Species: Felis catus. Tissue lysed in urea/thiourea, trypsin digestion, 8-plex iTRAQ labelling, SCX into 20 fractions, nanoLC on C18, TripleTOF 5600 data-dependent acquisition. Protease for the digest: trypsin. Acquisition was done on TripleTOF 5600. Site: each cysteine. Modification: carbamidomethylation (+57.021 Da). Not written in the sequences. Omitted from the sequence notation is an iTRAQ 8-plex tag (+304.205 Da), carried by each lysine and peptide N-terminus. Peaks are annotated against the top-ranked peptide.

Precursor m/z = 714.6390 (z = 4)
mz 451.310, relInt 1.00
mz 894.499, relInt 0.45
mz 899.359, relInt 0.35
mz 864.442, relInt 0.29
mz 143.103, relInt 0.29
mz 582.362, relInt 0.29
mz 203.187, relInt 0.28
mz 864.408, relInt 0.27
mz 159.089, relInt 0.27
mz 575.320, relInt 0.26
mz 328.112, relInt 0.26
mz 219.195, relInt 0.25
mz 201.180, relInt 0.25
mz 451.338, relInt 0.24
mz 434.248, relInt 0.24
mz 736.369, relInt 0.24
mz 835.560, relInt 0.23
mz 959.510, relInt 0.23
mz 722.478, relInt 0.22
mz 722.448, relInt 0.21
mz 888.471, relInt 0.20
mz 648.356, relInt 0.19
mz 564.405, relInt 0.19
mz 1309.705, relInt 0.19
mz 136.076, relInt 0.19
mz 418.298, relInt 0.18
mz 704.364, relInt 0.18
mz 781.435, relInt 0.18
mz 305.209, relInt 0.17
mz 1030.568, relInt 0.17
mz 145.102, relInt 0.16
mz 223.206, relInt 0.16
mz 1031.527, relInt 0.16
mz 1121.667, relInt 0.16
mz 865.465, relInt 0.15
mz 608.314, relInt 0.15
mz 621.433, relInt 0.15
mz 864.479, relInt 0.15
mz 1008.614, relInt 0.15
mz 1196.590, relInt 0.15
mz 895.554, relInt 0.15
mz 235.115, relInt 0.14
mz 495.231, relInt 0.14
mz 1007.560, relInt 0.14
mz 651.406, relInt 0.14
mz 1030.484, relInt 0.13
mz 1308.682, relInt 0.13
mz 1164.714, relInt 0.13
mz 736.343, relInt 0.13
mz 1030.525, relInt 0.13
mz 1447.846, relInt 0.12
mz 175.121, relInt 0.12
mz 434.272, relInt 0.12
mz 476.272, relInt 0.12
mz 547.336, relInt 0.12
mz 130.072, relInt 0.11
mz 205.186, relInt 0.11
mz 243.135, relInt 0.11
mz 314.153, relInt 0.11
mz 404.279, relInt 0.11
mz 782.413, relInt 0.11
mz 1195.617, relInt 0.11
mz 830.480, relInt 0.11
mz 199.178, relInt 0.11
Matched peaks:
mz,ion
434.25,b1+
451.31,y1+
547.34,b2+
564.41,y2+
621.43,y3+
648.36,y9++
722.48,y4+
894.50,b5+
1007.56,b6+
Leading candidate: ELSM[Oxidation]IILLPDDIEDESTGLK
Certainty: 0.90
Monoisotopic mass: 2854.5347 Da; Explained intensity: 22%; Neutral mass: 2854.527 Da